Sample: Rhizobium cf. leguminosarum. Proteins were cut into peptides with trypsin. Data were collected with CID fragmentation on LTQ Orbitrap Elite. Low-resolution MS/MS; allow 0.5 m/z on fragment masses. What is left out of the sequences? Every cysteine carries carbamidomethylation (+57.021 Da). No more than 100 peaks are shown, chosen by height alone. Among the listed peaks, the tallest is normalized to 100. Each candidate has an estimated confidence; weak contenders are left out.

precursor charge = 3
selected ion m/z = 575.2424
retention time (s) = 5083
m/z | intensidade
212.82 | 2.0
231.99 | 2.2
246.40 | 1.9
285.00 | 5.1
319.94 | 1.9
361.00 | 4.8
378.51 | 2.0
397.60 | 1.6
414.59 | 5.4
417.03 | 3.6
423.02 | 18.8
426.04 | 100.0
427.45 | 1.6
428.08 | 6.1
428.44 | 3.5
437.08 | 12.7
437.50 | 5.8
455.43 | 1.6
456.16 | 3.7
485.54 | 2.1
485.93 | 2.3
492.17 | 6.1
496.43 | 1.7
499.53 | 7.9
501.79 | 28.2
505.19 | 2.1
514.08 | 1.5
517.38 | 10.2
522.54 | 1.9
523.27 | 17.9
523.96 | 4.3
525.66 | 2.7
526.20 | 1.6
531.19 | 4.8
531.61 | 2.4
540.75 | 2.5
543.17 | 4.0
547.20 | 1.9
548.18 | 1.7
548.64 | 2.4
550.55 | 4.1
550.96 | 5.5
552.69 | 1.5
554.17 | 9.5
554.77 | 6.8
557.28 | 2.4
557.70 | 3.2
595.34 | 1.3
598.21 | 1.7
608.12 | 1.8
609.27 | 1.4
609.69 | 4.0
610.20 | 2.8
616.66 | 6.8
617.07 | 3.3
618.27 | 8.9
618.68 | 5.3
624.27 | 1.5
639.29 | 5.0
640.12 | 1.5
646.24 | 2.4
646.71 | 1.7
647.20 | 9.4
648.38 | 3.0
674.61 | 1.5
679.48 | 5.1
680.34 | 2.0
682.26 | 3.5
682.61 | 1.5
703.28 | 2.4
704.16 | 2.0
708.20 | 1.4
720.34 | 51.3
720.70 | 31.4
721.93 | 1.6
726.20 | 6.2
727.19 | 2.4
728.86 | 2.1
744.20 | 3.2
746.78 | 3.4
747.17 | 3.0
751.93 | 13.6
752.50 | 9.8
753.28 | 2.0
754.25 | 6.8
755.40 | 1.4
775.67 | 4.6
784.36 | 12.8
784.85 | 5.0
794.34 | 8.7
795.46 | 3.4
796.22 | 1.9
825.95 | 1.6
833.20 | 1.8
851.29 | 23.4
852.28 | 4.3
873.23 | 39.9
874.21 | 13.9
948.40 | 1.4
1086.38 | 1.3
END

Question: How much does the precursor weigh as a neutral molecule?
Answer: The m/z less the proton mass (1.00728), all multiplied by 3, is 1722.705 Da.

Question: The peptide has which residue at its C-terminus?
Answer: R = arginine.

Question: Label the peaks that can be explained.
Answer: 231.99 y2 +GR; 492.17 y4 +ME; 639.29 y5 +F; 754.25 y6 +D; 851.29 y7 +P; 426.04 y7²⁺; 726.20 b6; 873.23 b7 +F; 437.08 b7²⁺; 543.17 b9²⁺ +PD; 616.66 b10²⁺ +F; 682.26 b11²⁺ +M; 746.78 b12²⁺ +E; 640.12 y5 M+1; 727.19 b6 M+1; 755.40 y6 M+1; 852.28 y7 M+1; 874.21 b7 M+1

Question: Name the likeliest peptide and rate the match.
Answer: DAHESWFPDFMEGR, 99%

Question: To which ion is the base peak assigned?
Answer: m/z: 426.04 | Ion: y7²⁺ | Description: the last 7 residues (PDFMEGR), charge 2+

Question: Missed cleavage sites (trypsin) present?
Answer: Missed cleavages: none.